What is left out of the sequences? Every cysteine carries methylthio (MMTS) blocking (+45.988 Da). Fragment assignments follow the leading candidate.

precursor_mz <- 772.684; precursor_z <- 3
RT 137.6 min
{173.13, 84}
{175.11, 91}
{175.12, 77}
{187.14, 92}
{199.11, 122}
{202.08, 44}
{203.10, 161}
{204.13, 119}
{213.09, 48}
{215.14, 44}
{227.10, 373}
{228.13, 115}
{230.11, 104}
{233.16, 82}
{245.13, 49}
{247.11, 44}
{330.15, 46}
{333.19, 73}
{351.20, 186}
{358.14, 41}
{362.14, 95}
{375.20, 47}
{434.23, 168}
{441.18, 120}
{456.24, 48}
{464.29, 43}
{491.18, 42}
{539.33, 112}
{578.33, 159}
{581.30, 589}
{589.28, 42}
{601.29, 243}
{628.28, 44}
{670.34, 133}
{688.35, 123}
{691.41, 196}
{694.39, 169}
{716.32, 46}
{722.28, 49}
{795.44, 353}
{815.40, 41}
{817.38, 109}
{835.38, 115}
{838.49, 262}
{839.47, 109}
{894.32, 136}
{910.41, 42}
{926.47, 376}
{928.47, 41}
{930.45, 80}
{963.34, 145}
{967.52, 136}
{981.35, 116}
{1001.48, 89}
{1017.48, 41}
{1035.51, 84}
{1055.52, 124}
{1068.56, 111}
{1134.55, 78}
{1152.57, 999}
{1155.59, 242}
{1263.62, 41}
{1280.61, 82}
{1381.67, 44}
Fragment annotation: y2 = 204.13 | a2 = 230.11 | y3-H2O = 333.19 | y3 = 351.20 | int. FIN = 375.20 | y4 = 464.29 | b9-NH3^2+ = 491.18 | y5 = 578.33 | y6 = 691.41 | b6-NH3 = 722.28 | y7 = 838.49 | b8-NH3 = 894.32 | y8 = 967.52 | b9-NH3 = 981.35 | y9 = 1068.56 | y10 = 1155.59
Proposed sequence: QEQSHEGDSYSTEFINLFGK
Estimated probability: 0.90
Modified residues: none; Elemental formula: C101H146N26O37; Calculated monoisotopic mass: 2315.0342 Da; Backbone bonds with an ion: 9 of 19; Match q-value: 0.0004; Source protein: Transcriptional activator of sulfur metabolism MET4 (MET4, P32389); Protein positions: 3-22; Protein's organism: Saccharomyces cerevisiae; Measured neutral mass: 2315.030 Da

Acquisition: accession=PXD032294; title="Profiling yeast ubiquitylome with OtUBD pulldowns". This one is from Saccharomyces cerevisiae. Experimental condition: material: whole cell lysate, affinity pulldown eluate; medium: YPD; time: mid-exponential phase. The digestion used trypsin. For these measurements the instrument was Q Exactive.